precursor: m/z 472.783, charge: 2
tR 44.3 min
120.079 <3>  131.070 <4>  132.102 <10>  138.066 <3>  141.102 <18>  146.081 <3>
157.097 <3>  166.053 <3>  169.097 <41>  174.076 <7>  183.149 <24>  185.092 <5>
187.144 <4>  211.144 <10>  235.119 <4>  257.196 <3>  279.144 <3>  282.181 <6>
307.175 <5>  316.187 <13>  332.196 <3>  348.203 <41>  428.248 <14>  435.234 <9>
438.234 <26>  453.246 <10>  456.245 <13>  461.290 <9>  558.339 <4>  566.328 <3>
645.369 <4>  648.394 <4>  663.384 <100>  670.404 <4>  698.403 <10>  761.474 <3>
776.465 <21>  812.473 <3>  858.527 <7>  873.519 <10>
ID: APIPLHPSL
Posterior probability: 0.99
PTMs: none | Chemical formula: C45H73N11O11 | Intensity explained: 74% | Cleavages seen: 7 of 8 | Protein match: Protein odd-skipped-related 2 (OSR2, Q8N2R0) | Position in protein: 8-16 | Taxon: Homo sapiens | Neutral mass: 943.551 Da | Order not fixed by the main ion series: P7-S8
Explained peaks:
132.102	y1
141.102	a2
157.097	internal PS-CO
169.097	b2
183.149	internal PI-CO
185.092	internal PS
211.144	internal PI
235.119	internal HP
282.181	b3
316.187	y3
332.196	y6 2+
348.203	internal PLH
435.234	y4-H2O
453.246	y4
461.290	internal IPLH
558.339	internal PIPLH
566.328	y5
645.369	y6-H2O
663.384	y6
776.465	y7
873.519	y8

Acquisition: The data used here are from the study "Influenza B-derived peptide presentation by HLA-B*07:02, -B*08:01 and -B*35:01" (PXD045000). Taxonomy: Homo sapiens. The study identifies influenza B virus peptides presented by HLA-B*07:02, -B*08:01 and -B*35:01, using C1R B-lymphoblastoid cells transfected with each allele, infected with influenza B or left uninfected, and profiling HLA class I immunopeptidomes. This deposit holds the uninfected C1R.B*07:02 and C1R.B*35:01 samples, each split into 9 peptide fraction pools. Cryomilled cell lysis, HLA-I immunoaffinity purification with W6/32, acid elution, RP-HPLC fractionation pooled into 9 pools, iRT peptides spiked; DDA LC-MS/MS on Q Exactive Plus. Recorded for this sample: strain: C1R.B*07:02; material: B-lymphoblastoid cells; genotype: transfected with HLA-B*07:02; treatment: uninfected; extract: HLA class I peptides immunopurified with W6/32 antibody; fraction: pool 8. The peptides were measured without protease digestion.